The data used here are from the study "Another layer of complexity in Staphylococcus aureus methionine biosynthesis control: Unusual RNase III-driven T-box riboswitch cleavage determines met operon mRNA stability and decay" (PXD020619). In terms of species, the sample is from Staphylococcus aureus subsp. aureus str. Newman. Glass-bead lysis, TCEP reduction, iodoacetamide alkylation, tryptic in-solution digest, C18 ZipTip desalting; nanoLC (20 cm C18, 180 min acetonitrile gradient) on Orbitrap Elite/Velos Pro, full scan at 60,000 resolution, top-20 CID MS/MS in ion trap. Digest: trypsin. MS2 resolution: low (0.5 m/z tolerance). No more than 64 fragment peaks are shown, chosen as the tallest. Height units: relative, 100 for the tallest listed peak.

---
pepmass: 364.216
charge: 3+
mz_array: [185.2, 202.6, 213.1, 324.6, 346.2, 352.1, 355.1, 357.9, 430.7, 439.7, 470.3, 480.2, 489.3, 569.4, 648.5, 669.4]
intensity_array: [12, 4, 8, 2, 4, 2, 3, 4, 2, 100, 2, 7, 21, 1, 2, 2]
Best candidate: IVTEEDLK(+8)K(+8) 0.98
Chemical formula: C35[13C]12H83N7[15N]4O17; Share of listed intensity explained: 87%; Protein: Uncharacterized protein (NWMN_1645, A0A0H3K8U0); Protein's organism: Staphylococcus aureus; Residues whose order the peaks leave open: T3-D6, L7-K9
What each peak is: {"y7^2": 439.7, "y8^2": 489.3, "a2": 185.2, "b2": 213.1, "y8-H2O^2": 480.2, "y3^2": 202.6}